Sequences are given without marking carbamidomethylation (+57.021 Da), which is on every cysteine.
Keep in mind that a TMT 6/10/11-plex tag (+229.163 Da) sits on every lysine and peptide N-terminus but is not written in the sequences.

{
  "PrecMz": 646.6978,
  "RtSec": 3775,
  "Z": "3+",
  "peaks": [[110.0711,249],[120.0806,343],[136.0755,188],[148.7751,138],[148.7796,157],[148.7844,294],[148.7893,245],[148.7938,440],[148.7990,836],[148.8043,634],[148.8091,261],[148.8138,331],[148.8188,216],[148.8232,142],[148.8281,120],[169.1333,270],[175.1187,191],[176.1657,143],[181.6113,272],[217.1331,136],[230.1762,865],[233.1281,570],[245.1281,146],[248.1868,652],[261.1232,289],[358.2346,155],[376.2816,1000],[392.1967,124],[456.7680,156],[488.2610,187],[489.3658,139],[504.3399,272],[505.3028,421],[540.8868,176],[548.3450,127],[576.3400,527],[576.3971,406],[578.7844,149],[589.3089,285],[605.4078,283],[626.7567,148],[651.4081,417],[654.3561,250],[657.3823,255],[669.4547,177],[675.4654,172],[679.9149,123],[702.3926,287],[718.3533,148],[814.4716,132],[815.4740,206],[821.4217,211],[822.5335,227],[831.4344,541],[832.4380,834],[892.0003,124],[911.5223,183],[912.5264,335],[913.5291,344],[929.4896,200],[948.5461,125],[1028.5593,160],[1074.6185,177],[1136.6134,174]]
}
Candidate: EETLEPVPYFQK
Probability: 0.99
Next best: none found
Calculated monoisotopic mass: 1937.0552 Da
Mass error: +8.5 ppm
Cleavages seen: 9 of 11
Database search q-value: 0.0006
Taxon: Escherichia coli
Neutral mass: 1937.072 Da
Order not shown by the fragments: E1-E2, P6-V7
Ion assignments: 376.2816 [y1+]; 504.3399 [y2+]; 651.4081 [y3+]; 814.4716 [y4+]; 911.5223 [y5+]; 488.2610 [b2+]; 589.3089 [b3+]; 702.3926 [b4+]; 831.4344 [b5+]; 120.0806 [imm F]; 136.0755 [imm Y]

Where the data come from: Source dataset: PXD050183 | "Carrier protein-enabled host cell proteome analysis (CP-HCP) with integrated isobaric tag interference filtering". The sample under study is from Escherichia coli. The proteins underwent trypsin digestion. Acquisition: HCD on Orbitrap Fusion.